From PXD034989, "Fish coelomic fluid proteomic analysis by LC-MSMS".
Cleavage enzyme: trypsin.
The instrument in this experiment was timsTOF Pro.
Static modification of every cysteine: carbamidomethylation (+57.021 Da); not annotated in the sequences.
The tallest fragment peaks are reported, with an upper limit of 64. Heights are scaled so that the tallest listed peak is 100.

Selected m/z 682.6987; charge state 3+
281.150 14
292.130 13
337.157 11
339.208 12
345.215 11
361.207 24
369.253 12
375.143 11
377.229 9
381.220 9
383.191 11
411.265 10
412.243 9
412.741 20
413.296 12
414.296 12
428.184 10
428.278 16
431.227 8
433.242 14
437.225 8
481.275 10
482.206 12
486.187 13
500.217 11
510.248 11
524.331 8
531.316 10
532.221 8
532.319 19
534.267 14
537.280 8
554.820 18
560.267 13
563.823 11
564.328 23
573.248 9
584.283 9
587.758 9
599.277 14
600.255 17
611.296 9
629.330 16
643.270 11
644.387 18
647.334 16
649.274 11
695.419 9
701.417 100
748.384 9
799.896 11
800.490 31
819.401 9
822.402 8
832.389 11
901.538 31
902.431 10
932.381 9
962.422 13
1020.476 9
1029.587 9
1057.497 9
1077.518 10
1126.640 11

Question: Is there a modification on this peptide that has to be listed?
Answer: No, there is none to report.

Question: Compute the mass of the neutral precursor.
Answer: 2045.074 Da, found by subtracting 1.00728 from the m/z and multiplying the difference by 3.

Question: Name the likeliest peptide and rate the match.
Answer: SFGLEITGDPGATVGLVAVDK (prob. 0.99)

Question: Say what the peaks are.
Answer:
y3 361.207
y5 531.316
y6 644.387
y7 701.417
y8 800.490
y9 901.538
y11 1029.587
y12 1126.640
y12++ 563.823
b3 292.130
b6 647.334
b7 748.384
y12-H2O++ 554.820
b6-H2O 629.330
b9-H2O 902.431

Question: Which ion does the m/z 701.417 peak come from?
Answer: The ion y7 accounts for m/z 701.417: the last 7 residues (GLVAVDK), charge 1+.

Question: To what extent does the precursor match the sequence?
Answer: The deviation from the calculated m/z of 682.6966 is +3.0 ppm.

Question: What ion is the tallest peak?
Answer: The ion at m/z 701.417 is y7, corresponding to the last 7 residues (GLVAVDK), charge 1+.